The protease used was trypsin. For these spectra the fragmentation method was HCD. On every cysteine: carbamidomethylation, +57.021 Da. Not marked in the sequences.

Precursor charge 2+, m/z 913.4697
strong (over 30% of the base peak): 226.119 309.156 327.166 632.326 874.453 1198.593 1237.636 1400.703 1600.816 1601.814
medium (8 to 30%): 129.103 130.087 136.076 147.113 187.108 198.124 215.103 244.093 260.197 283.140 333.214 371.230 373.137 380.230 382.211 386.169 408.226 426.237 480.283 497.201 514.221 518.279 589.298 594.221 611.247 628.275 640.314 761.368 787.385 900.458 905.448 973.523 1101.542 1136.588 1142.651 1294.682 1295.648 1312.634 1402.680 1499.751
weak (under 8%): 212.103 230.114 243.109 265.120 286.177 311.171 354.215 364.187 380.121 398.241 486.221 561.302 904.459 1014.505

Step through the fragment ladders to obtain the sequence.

The precursor at m/z 913.4697, charge 2+, has a neutral mass of 1824.925 Da.

Beginning at water plus a proton (19.018), read the y ions from the C-terminus:
y1 147.113: +128.095 = K
y2 260.197: +113.084 = L/I
y4 518.279: +258.082 = a mass that would fit E + E
y5 632.326: +114.047 = N
y6 761.368: +129.042 = E
y7 874.453: +113.085 = L/I
y8 973.523: +99.070 = V
y9 1136.588: +163.065 = Y
y10 1237.636: +101.048 = T
y11 1400.703: +163.067 = Y
y13 1600.816: +200.113 = a gap consistent with L/I + S, or T + V
Final y -> MH+: 225.12 = a gap consistent with P + Q

b-ion ladder, read starting at the N-terminus, from a single proton (1.007):
b2 226.119: +225.112 = a gap consistent with P + Q
b3 327.166: +101.047 = T
b4 426.237: +99.071 = V
b5 589.298: +163.061 = Y

From these steps alone: {225.112}TVYTYVLEN{258.082}LK. Each L may be isoleucine.

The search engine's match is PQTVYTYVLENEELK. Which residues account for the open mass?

The gap of 225.112 is PQ, calculated 225.111.
The gap of 258.082 is EE, calculated 258.085.
The whole peptide comes to 1824.915 Da, against 1824.925 measured.

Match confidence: 99%
Annotation: 129.103 [y1-H2O], 130.087 [y1-NH3], 136.076 [Y immonium], 147.113 [y1], 198.124 [a2], 212.103 [int QT-H2O], 226.119 [b2], 230.114 [int QT], 244.093 [int EN], 260.197 [y2], 265.120 [int YT], 309.156 [b3-H2O], 327.166 [b3], 364.187 [int TVY], 371.230 [y3-H2O], 373.137 [int ENE], 398.241 [a4], 408.226 [b4-H2O], 426.237 [b4], 486.221 [int LENE], 518.279 [y4], 561.302 [a5], 589.298 [b5], 632.326 [y5], 761.368 [y6], 874.453 [y7], 904.459 [precursor-H2O++], 973.523 [y8], 1136.588 [y9], 1237.636 [y10], 1400.703 [y11], 1499.751 [y12], 1600.816 [y13], 1601.814 [y13 isotope]